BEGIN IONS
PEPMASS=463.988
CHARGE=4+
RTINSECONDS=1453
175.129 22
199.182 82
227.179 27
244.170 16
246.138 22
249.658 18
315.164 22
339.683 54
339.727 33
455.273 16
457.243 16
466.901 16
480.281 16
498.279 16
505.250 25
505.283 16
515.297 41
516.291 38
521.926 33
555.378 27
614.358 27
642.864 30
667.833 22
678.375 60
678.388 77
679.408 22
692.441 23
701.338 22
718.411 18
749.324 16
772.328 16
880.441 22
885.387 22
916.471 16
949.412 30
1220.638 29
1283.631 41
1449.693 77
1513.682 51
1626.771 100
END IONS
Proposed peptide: LLLDDM(+15.99)QKSDYPSRR
Certainty: 0.99
Modified residues: oxidation on M6
Monoisotopic mass: 1851.9149 Da
Explained intensity: 46%
Neutral mass: 1851.923 Da
Stretches of unproven order: M6-K8, S9-D10, P12-R15
Identified fragments:
y4+: 515.297
y5+: 678.375
y5++: 339.683
y7+: 880.441
y10+: 1283.631
y11+++: 466.901
y12+: 1513.682
y13+: 1626.771
b2+: 227.179
y4-NH3+: 498.279
y12-CH4SO+: 1449.693
a2+: 199.182

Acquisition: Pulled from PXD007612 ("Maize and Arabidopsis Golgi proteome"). The study covers Arabidopsis thaliana and Zea mays. The study compares the proteomes of ER and Golgi membranes isolated by flotation centrifugation from etiolated maize coleoptiles and young Arabidopsis leaves, focusing on cell wall synthesis enzymes. Maize Golgi membranes were further separated by free-flow electrophoresis into fractions to examine how the proteins are distributed across them. Enzyme: trypsin. Which instrument? TripleTOF 5600.